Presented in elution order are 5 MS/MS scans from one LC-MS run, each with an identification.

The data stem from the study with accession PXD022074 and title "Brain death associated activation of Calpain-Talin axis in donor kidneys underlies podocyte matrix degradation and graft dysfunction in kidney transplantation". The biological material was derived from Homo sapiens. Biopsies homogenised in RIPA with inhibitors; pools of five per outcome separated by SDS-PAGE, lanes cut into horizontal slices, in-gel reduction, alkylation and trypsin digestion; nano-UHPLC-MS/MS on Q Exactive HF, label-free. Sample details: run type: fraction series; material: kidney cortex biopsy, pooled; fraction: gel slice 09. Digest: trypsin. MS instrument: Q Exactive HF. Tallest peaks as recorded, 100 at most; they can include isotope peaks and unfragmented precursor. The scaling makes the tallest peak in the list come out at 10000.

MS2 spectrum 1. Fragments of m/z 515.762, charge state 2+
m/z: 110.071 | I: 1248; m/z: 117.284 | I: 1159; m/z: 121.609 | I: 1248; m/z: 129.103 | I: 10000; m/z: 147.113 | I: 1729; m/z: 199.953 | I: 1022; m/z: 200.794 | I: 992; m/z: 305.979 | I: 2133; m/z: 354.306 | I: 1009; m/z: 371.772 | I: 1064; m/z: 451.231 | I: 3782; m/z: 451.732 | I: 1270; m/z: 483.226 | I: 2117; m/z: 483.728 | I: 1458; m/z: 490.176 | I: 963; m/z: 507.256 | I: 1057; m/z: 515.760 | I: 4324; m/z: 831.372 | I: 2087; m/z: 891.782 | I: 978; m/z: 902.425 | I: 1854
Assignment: KAGGTGPGEEK
Estimated confidence: 0.90
Share of listed intensity explained: 51%; Species: Homo sapiens; Residues the ladder does not order: G3-E10
Fragment ions:
- y1-H2O+, 129.103
- y1+, 147.113
- precursor-NH3++, 507.256
- precursor++, 515.760
- y9+, 831.372
- y10+, 902.425

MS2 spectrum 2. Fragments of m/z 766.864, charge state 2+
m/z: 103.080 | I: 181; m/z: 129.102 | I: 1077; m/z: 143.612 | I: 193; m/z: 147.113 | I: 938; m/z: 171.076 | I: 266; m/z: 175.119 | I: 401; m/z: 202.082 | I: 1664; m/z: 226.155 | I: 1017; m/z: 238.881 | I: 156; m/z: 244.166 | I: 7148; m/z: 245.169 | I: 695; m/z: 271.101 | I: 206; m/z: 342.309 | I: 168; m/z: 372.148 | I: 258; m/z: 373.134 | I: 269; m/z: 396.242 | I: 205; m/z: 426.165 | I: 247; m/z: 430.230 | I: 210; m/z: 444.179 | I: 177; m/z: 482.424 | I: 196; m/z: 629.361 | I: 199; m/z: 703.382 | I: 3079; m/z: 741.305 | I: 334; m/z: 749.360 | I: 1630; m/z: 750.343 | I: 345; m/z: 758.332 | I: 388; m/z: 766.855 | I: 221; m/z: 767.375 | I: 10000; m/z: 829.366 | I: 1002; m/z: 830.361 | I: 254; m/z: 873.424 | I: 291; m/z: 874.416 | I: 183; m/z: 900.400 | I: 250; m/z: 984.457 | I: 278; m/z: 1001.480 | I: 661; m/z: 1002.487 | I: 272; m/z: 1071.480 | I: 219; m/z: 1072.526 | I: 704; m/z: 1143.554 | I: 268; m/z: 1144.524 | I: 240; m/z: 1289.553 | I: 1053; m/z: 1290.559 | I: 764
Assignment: SNSTAAQEDAKADPK
Estimated confidence: 0.99
Share of listed intensity explained: 47%; Species: Homo sapiens; Residues the ladder does not order: S1-N2, S3-T4, E8-D9, A10-K11, A12-D13
Fragment ions:
- y1-H2O+, 129.102
- y1+, 147.113
- b2+, 202.082
- y2-H2O+, 226.155
- y2+, 244.166
- y2+ 13C, 245.169
- b3-H2O+, 271.101
- b4-H2O+, 372.148
- b4-NH3+, 373.134
- y4+, 430.230
- b5-NH3+, 444.179
- y6+, 629.361
- y8+, 873.424
- y9-NH3+, 984.457
- y9+, 1001.480
- y9+ 13C, 1002.487
- y10+, 1072.526
- y11+, 1143.554
- b13+, 1289.553
- b13+ 13C, 1290.559

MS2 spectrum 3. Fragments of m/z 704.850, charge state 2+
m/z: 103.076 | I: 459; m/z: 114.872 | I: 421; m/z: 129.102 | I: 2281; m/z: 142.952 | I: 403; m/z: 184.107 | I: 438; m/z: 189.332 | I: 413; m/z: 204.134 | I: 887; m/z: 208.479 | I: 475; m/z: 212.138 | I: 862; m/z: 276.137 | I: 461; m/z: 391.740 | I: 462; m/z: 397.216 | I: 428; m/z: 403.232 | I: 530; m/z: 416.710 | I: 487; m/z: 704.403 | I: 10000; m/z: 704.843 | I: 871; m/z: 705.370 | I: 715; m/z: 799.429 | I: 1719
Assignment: M(+15.99)KGYNPAEVGAAGK
Estimated confidence: 0.90
Share of listed intensity explained: 34%; Species: Homo sapiens; Residues the ladder does not order: M1-K2, G3-N5, P6-V9, G10-A12, G13-K14
Fragment ions:
- y1-H2O+, 129.102
- y2+, 204.134
- b2-CH4SO+, 212.138
- b2+, 276.137
- y5+, 403.232
- precursor++, 704.843
- y9+, 799.429

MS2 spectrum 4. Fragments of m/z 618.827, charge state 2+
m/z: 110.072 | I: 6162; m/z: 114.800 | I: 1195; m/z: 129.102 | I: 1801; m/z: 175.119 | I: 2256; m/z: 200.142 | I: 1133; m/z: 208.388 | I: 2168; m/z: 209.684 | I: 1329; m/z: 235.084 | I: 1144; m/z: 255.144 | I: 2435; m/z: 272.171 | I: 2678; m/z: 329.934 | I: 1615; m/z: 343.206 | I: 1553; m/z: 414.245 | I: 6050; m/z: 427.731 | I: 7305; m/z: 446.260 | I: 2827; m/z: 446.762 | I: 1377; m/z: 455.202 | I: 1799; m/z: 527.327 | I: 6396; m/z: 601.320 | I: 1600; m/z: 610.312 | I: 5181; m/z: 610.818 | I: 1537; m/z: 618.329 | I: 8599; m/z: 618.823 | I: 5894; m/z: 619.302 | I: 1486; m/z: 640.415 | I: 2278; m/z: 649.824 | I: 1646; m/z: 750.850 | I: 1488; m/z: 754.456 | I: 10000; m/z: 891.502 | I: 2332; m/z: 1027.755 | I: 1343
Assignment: GSSNHNLLAAPR
Estimated confidence: 0.99
Share of listed intensity explained: 62%; Species: Homo sapiens; Residues the ladder does not order: G1-N4
Fragment ions:
- imm H, 110.072
- y1+, 175.119
- y2-NH3+, 255.144
- y2+, 272.171
- y3+, 343.206
- y4+, 414.245
- y8++, 446.260
- y8++ 13C, 446.762
- y5+, 527.327
- precursor-NH3++, 610.312
- precursor-NH3++ 13C, 610.818
- precursor++, 618.823
- y6+, 640.415
- y7+, 754.456
- y8+, 891.502

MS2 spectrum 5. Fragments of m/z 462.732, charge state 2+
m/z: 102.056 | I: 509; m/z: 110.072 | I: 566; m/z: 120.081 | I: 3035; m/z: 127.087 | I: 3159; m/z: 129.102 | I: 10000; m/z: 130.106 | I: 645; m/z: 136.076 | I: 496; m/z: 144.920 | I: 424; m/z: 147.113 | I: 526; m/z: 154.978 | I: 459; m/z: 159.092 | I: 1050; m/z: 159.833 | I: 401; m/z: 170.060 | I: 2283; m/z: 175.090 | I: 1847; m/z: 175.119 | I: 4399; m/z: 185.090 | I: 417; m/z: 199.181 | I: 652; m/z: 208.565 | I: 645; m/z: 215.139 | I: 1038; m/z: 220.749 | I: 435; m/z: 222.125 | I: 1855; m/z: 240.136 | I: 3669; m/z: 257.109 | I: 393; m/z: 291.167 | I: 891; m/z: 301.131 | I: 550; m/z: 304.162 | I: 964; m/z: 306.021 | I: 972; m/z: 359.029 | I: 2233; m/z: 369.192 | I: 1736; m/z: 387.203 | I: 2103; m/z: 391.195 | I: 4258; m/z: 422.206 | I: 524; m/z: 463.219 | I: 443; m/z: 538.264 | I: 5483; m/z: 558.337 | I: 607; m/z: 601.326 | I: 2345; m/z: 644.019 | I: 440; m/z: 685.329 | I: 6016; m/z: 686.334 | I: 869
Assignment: (-17.03)-QKFFSER
Estimated confidence: 0.99
Share of listed intensity explained: 50%; Residues the ladder does not order: Q1-K2
Fragment ions:
- imm E, 102.056
- imm F, 120.081
- y1+, 175.119
- b2-H2O+, 222.125
- b2+, 240.136
- y2+, 304.162
- b3-H2O+, 369.192
- b3+, 387.203
- y3+, 391.195
- y4+, 538.264
- y5+, 685.329
- y5+ 13C, 686.334